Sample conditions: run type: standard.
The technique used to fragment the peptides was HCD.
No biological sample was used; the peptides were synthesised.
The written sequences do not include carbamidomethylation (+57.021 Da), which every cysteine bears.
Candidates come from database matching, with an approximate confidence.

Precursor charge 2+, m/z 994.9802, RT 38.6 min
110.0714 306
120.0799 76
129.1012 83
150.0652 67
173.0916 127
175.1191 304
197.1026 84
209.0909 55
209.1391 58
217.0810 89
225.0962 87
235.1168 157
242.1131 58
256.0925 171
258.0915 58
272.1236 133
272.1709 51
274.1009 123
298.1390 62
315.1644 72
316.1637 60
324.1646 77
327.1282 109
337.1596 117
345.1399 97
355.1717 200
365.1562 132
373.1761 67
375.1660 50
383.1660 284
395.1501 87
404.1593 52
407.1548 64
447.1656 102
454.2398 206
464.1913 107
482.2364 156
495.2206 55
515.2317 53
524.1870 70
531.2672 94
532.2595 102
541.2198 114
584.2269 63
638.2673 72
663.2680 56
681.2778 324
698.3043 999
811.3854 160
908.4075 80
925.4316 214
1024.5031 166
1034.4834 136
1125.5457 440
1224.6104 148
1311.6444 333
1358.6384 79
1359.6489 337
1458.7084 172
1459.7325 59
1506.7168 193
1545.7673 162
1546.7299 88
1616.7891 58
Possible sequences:
- VGDTASFSVTVNIPHCER | confident, 99%
Theoretical neutral mass: 1987.9422 Da
Mass error: +1.8 ppm
Explained intensity: 60%
Cleavages seen: 13 of 17
Measured neutral mass: 1987.946 Da
Annotated peaks:
698.3043  y5+
1125.5457  y9+
1311.6444  y11+
681.2778  y5-NH3+
110.0714  immonium H
175.1191  y1+
925.4316  y7+
1458.7084  y12+
256.0925  internal-GDT-H2O
1024.5031  y8+
1545.7673  y13+
811.3854  y6+
235.1168  internal-PH
1224.6104  y10+
272.1236  b3+
173.0916  internal-TA
274.1009  internal-GDT
464.1913  y3+
447.1656  y3-NH3+
345.1399  internal-GDTA
217.0810  internal-DT
395.1501  internal-PHC
129.1012  a2+
908.4075  y7-NH3+
120.0799  immonium F
315.1644  internal-TVN
373.1761  b4+
584.2269  y4-NH3+
1616.7891  y14+